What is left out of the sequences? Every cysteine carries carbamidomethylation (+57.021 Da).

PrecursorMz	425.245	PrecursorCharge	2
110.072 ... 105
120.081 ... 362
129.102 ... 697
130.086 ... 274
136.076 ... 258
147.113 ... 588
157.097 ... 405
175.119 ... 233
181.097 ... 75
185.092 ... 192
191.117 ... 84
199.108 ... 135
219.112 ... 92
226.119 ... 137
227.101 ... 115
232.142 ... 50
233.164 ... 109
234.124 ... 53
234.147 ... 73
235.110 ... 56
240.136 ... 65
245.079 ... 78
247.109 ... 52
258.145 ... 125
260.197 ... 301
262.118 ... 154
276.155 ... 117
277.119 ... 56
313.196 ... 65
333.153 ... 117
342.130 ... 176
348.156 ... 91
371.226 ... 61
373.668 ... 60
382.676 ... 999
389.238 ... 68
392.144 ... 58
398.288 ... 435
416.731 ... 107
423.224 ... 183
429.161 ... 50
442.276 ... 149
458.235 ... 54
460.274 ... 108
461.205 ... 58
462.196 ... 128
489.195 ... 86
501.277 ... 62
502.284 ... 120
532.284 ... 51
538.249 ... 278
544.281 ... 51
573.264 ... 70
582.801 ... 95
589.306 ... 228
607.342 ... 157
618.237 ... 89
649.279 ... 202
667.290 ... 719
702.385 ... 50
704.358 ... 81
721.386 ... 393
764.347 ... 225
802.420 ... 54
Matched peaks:
ion	m/z
imm(F)	120.081
y1-H2O	129.102
y1-NH3	130.086
y1	147.113
b2-NH3	226.119
y2	260.197
int(NFA)	333.153
int(FAE)	348.156
y3-H2O	371.226
y3	389.238
prec-NH3^2+	416.731
y4	460.274
int(NFAE)	462.196
b5-NH3	573.264
y5	607.342
y6-NH3	704.358
y6	721.386
Proposed sequence: KNFAELK (99%)
Modifications: none
Chemical formula: C39H64N10O11
Backbone bonds with an ion: 6 of 6
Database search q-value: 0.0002
Observed mass: 848.475 Da
Order not shown by the fragments: none

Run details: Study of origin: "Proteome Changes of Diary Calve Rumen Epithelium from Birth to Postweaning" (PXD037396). Species: Bos taurus. Conditions of this sample: strain: Holstein; material: rumen epithelium. The proteins were cleaved with trypsin. Fragment spectra were generated by HCD and measured on Q Exactive HF.